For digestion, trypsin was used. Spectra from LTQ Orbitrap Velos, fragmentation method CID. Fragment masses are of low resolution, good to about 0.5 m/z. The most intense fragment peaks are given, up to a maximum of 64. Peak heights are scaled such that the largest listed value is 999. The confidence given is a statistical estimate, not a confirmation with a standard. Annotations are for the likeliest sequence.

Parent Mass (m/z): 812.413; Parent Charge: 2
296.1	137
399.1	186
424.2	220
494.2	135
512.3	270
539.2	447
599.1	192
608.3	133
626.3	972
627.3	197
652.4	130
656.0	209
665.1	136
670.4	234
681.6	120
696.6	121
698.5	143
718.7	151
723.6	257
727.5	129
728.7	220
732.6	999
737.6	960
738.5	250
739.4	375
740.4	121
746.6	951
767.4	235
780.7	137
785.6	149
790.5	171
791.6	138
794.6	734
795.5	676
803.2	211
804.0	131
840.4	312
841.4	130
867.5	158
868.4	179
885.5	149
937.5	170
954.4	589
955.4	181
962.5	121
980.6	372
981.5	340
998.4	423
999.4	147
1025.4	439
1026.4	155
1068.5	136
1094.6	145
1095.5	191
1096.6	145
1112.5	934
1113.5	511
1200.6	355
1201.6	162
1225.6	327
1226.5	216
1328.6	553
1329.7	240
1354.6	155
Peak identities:
y2: 296.1
y3: 424.2
y4: 539.2
y5: 626.3
y6: 739.4
y7: 840.4
y8: 954.4
y9: 1025.4
y10: 1112.5
y11: 1225.6
y12: 1354.6
y13^2+: 727.5
b4: 399.1
b5: 512.3
b7: 670.4
b9: 885.5
b10: 998.4
b12: 1200.6
b13: 1328.6
b14^2+: 746.6
y5-H2O: 608.3
y10-NH3: 1095.5
b5-H2O: 494.2
b7-H2O: 652.4
b8-NH3: 767.4
b9-H2O: 867.5
b9-NH3: 868.4
b10-H2O: 980.6
b11-NH3: 1068.5
precursor-H2O^2+: 803.2
y5 M+1: 627.3
y6 M+1: 740.4
y7 M+1: 841.4
y8 M+1: 955.4
b10 M+1: 999.4
y9 M+1: 1026.4
y10-NH3 M+1: 1096.6
y10 M+1: 1113.5
b12 M+1: 1201.6
y11 M+1: 1226.5
b13 M+1: 1329.7
First choice: LGVELSANTLSDKYN
Estimated confidence: 99%
Lower-ranked matches: none in contention
Modifications: none; Monoisotopic mass: 1622.8152 Da; Share of listed intensity explained: 65%; Backbone bonds with an ion: 13 of 14; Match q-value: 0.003; Measured neutral mass: 1622.811 Da